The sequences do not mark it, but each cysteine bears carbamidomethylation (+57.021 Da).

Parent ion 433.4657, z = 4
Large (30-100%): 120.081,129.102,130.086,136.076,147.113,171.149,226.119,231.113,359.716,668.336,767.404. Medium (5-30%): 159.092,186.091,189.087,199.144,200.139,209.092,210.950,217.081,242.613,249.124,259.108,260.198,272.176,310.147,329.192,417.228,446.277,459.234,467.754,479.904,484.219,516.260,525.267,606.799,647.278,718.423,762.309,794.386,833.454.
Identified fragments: 147.11 (y1 +K), 260.20 (y2 +I), 446.28 (y3 +W), 718.42 (y6 +GSK), 359.72 (y6 2+), 833.45 (y7 +D), 417.23 (y7 2+), 467.75 (y8 2+ +T), 525.27 (y9 2+ +D), 606.80 (y10 2+ +Y), 129.10 (y1-H2O), 130.09 (y1-NH3), 516.26 (y9-H2O 2+), 259.11 (b2-H2O), 249.12 (a2), 189.09 (int. DT-CO), 217.08 (int. DT), 459.23 (int. GSKW), 120.08 (Imm-F), 136.08 (Imm-Y), 159.09 (Imm-W)
Suggested sequence: EFNKYDTDGSKWIK
P(correct): 99%
Modifications: none
From protein: Actin-related protein 3 (ACTR3, P61158)
Position in protein: 241-254
Neutral mass: 1729.834 Da
Residues the ladder does not order: E1-K4, G9-K11

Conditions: The sample material stems from Homo sapiens. Digestion was done with trypsin. Which fragmentation method? HCD.